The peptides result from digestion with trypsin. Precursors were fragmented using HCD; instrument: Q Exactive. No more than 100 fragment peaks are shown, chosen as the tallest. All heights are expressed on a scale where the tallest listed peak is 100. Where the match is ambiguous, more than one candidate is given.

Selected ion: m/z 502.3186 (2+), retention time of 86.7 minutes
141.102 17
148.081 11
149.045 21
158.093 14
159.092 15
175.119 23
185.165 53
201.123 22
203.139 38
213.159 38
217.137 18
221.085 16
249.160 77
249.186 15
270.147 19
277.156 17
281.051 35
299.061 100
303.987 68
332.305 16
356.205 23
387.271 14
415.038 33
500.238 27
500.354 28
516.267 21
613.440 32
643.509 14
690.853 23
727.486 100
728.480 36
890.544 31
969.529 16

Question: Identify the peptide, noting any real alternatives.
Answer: LYNLLLVR, 99%

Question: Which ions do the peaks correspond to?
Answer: 175.119: y1+ +R | 387.271: y3+ +LV | 500.354: y4+ +L | 613.440: y5+ +L | 727.486: y6+ +N | 890.544: y7+ +Y | 277.156: b2+ +LY | 158.093: y1-NH3+ | 249.160: a2+

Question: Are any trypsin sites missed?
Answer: It has none.